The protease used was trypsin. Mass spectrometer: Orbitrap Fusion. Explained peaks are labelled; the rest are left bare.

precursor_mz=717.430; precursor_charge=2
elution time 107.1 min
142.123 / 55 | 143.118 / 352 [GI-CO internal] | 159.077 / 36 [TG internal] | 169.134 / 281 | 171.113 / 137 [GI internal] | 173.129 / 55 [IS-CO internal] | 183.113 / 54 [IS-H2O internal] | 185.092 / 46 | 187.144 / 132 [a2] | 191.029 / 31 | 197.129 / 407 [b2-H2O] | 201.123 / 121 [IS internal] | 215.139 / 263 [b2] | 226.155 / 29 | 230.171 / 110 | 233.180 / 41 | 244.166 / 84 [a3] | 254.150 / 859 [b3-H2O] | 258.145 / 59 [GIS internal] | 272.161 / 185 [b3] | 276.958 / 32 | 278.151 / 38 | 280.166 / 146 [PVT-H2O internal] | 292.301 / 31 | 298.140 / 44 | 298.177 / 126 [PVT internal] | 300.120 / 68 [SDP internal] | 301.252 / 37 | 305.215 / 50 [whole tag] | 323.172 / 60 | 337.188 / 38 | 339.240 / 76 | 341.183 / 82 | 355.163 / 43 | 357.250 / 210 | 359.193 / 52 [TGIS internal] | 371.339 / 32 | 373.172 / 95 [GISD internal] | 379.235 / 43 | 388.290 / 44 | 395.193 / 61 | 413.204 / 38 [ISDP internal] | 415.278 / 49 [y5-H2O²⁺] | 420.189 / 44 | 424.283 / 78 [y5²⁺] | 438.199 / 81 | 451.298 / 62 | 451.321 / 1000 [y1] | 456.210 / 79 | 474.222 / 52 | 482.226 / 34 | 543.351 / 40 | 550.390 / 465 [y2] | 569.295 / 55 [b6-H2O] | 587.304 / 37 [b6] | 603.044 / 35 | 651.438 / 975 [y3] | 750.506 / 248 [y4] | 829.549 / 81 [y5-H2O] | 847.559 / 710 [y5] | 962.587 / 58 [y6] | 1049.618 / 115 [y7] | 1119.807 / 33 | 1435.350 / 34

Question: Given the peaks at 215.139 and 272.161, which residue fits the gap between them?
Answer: The interval measures 57.022 and matches glycine (G), residue mass 57.021.

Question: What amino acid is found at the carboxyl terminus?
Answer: Lysine, K.

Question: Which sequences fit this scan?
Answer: LTGISDPVTVK(+304.21) (99%)

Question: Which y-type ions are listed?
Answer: y1, y2, y3, y4, y5, y6 and y7.

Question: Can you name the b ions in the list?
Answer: b2, b3 and b6.